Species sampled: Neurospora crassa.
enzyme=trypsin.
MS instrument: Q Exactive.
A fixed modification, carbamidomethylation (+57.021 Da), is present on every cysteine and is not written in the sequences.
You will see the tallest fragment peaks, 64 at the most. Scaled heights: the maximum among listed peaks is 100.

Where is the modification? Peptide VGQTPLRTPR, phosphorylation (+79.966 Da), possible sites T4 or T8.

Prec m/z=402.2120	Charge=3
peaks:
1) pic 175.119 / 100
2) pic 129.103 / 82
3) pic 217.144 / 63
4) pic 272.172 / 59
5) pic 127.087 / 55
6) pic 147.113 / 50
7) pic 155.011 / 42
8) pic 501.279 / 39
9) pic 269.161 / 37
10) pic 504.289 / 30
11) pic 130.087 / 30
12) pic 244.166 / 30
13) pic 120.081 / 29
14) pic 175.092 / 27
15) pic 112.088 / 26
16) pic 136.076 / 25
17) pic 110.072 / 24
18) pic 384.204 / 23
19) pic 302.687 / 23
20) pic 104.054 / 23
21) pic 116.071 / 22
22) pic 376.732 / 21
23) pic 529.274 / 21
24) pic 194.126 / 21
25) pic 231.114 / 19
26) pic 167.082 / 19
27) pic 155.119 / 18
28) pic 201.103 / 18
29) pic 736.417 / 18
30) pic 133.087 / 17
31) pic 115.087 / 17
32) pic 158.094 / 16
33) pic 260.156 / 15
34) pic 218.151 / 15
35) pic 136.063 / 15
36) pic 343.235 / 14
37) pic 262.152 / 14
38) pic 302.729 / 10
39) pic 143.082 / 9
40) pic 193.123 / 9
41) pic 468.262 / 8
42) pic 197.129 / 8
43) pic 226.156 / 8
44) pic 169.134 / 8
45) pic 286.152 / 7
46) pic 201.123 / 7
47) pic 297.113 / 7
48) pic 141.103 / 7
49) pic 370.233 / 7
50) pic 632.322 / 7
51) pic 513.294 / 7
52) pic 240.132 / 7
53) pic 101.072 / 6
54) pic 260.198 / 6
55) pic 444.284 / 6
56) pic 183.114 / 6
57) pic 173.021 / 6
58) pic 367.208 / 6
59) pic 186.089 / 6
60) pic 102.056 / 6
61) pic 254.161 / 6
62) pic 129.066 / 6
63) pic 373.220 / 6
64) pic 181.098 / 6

T4, not T8, is consistent with y6++ at 370.233 and y3 at 373.220. The residue carrying it is T4: VGQT(+79.97)PLRTPR.

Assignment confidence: high, 98%
Fragment annotation: 175.119 y1 | 272.172 y2 | 373.220 y3 | 370.233 y6++ | 158.094 y1-NH3 | 254.161 y2-H2O | 504.289 y9-H3PO4++ | 129.103 a2 | 101.072 immonium Q | 112.088 immonium R-NH3